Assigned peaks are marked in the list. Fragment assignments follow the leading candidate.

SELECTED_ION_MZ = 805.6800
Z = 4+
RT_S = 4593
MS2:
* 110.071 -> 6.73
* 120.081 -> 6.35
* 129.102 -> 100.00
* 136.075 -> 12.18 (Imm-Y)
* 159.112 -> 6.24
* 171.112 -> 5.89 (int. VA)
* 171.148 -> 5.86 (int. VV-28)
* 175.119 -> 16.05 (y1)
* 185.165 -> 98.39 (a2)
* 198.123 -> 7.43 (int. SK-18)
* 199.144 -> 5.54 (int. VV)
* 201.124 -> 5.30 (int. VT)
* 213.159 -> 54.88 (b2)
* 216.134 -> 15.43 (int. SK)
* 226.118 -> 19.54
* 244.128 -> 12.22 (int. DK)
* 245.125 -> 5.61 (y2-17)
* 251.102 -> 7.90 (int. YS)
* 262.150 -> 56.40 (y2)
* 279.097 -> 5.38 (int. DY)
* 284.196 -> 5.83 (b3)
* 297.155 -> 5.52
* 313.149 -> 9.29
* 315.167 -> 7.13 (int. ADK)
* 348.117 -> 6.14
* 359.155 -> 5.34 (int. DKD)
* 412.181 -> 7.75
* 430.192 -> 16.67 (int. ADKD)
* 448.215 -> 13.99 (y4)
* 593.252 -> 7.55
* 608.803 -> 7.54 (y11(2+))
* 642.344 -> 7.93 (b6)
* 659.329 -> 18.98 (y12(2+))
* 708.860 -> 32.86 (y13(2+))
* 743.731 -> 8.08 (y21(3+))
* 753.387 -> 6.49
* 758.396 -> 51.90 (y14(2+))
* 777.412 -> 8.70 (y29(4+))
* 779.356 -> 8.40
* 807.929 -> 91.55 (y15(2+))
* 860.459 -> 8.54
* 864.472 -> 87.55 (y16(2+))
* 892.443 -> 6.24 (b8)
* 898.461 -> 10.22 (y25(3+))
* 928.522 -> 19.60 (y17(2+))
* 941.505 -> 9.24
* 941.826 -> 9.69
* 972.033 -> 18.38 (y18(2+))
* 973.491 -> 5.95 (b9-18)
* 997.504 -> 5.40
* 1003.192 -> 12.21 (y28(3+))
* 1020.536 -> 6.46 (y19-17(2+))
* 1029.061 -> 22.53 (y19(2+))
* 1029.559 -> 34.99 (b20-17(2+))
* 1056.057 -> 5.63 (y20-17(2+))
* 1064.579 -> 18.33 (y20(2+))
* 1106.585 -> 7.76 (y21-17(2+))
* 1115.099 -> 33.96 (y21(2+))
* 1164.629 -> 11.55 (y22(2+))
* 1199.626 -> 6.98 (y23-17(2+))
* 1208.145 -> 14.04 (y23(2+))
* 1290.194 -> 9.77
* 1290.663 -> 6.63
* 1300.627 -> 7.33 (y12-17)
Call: IVADKDYSVTANSKIVVVTAGVRQQEGESR
Confidence: 0.99
Modifications: none
Elemental formula: C137H231N41O48
Monoisotopic mass: 3218.6895 Da
Precursor error: +0.4 ppm
Backbone bonds with an ion: 21 of 29
Protein's organism: Homo sapiens
Residues whose order the peaks leave open: D4-K5, A20-E26, G27-E28

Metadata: Organism(s): Homo sapiens. Recorded for this sample: material: peripheral blood mononuclear cells; treatment: untreated control; extract: cytoplasmic proteins; method: LC-MS/MS, Q Exactive. Cleaved with trypsin. Fragmentation type: HCD.